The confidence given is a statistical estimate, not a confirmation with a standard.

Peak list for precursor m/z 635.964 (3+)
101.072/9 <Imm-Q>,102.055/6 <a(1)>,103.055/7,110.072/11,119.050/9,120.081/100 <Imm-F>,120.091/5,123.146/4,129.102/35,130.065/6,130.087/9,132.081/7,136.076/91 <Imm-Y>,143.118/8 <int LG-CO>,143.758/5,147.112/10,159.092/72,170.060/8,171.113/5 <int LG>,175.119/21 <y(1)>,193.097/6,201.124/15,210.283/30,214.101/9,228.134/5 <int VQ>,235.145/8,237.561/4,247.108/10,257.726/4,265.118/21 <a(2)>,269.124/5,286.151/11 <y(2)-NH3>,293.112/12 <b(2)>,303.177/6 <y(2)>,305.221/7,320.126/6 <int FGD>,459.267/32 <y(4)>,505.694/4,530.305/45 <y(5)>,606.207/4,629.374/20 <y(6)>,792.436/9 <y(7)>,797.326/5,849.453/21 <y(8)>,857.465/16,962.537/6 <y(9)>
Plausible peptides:
1) EYFGDQGM[Oxidation]LGYVAGVQR: firm
Modifications: oxidation on M8; Calculated monoisotopic mass: 1904.8727 Da; Observed mass: 1904.870 Da; Order not shown by the fragments: E1-Y2, F3-M8, G14-V15

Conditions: The biological material was derived from Cupriavidus necator H16. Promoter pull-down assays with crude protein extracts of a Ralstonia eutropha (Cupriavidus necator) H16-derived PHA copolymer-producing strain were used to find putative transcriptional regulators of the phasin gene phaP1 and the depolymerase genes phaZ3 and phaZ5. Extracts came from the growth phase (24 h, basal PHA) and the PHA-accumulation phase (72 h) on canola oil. Conditions of this sample: strain: Re2058/pCB113 (derived from H16); material: promoter pull-down eluate from crude protein extract; medium: mineral salts medium with canola oil and urea; treatment: promoter DNA pull-down. For digestion, trypsin was used. Mass spectrometer: Q Exactive HF. Note that fragments of known charge are reported as if singly charged.